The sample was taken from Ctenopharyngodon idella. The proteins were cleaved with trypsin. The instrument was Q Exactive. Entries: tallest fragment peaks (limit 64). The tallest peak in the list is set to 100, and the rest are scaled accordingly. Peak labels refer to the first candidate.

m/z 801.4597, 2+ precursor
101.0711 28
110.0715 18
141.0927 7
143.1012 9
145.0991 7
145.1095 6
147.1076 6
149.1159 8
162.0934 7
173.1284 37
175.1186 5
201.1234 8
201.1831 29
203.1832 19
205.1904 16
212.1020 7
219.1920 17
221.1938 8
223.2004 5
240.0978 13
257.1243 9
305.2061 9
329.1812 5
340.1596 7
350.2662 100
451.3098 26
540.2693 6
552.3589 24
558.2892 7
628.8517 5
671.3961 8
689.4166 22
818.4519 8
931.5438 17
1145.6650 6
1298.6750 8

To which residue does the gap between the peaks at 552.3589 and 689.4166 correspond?
The step is 137.0577; histidine (H) has residue mass 137.0589 and matches it.

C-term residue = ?
Residue: lysine (K).

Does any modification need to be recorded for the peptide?
Yes, the peptide has an iTRAQ 8-plex tag on K11.

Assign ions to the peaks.
| m/z | ion |
|---|---|
| 173.1284 | a2 |
| 101.0711 | Imm-Q |
| 451.3098 | y1 |
| 552.3589 | y2 |
| 689.4166 | y3 |
| 110.0715 | Imm-H |
| 931.5438 | y5 |
| 201.1234 | b2 |
| 671.3961 | y3-H2O |
| 818.4519 | y4 |
| 558.2892 | b5 |
| 1145.6650 | y7 |
| 540.2693 | b5-H2O |
| 329.1812 | b3 |
| 628.8517 | y8-NH3++ |

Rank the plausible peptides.
SLQQTILEHTK(+304.21), confident